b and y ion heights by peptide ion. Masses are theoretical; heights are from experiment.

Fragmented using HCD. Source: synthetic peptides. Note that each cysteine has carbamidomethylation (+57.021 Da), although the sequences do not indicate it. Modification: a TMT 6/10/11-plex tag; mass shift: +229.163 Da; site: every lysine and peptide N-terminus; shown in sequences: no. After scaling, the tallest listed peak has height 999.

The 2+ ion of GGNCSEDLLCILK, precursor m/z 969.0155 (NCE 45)
287.192	120	b1
344.213	90	b2
376.276	310	y1
458.256	170	b3
489.360	160	y2
602.444	40	y3
618.287	130	b4
705.319	90	b5
762.474	60	y4
834.361	130	b6
875.559	20	y5
949.388	999	b7
988.643	20	y6
1062.472	170	b8
1175.556	60	b9
1335.587	20	b10

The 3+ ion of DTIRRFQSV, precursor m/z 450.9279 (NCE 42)
118.086	330	y1
205.118	240	y2
345.197	999	b1
358.219	240	b4^2
436.269	70	b5^2
446.245	959	b2
503.793	210	y8^2
509.803	899	b6^2
559.329	220	b3
573.833	50	b7^2
636.346	80	y5
715.430	70	b4

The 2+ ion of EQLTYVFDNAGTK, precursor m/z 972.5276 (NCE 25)
359.213	270	b1
376.276	160	y1
477.323	110	y2
487.271	260	b2
534.345	220	y3
600.355	350	b3
605.382	170	y4
701.403	340	b4
719.425	999	y5
834.452	190	y6
864.466	390	b5
1080.589	320	y8
1225.630	659	b8
1243.652	310	y9
1344.700	290	y10
1410.710	160	b10

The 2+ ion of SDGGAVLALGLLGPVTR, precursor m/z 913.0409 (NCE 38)
175.119	368	y1
276.167	53	y2
317.202	263	b1
432.229	999	b2
472.288	158	y4
489.251	158	b3
529.309	315	y5
546.272	210	b4
617.309	631	b5
642.393	158	y6
716.378	736	b6
755.477	53	y7
812.499	368	y8
829.462	579	b7
900.499	579	b8
925.583	263	y9
996.620	368	y10
1013.583	263	b9
1070.604	421	b10
1109.704	421	y11
1183.688	263	b11
1208.772	210	y12
1279.810	105	y13
1296.772	158	b12
1336.831	105	y14
1353.794	105	b13
1393.853	736	y15
1508.880	158	y16
1650.963	53	b16

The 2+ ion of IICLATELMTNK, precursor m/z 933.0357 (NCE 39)
343.254	999	b1
376.276	549	y1
456.338	360	b2
490.319	190	y2
591.366	200	y3
616.369	280	b3
722.407	130	y4
729.453	140	b4
800.490	130	b5
835.491	90	y5
901.538	60	b6
964.534	40	y6
1030.580	100	b7
1065.581	60	y7
1136.618	70	y8
1143.665	60	b8
1249.702	20	y9
1274.705	10	b9
1409.733	20	y10
1522.817	10	y11

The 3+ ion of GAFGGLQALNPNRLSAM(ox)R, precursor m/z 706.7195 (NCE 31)
175.119	999	y1
358.229	200	b2
505.297	200	b3
619.340	999	b5
732.424	799	b6
763.425	400	b13^2
860.483	400	b7
863.484	200	b15^2
899.002	400	b16^2
931.520	799	b8
972.520	799	b17^2
1044.604	400	b9
1158.647	400	b10

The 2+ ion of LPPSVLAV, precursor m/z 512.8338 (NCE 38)
118.086	100	y1
189.123	200	y2
302.207	10	y3
343.254	370	b1
440.307	40	b2
624.392	480	b4
723.460	999	b5
836.544	90	b6
907.581	20	b7

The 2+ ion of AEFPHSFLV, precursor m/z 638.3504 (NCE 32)
231.170	60	y2
301.207	10	b1
406.219	589	b5^2
430.250	80	b2
449.735	999	b6^2
523.269	430	b7^2
577.318	340	b3
579.811	270	b8^2
602.330	10	y5
674.371	70	b4
699.382	20	y6
811.430	90	b5
898.462	20	b6

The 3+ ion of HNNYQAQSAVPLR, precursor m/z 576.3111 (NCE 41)
175.119	310	y1
184.118	50	b1^2
241.140	300	b2^2
288.203	40	y2
298.161	999	b3^2
367.229	400	b1
379.693	300	b4^2
385.256	440	y3
443.722	120	b5^2
479.241	30	b6^2
481.272	260	b2
484.324	150	y4
555.361	170	y5
595.315	480	b3
642.393	450	y6
758.378	280	b4
770.452	290	y7
841.489	310	y8
886.437	110	b5
957.474	30	b6
969.548	70	y9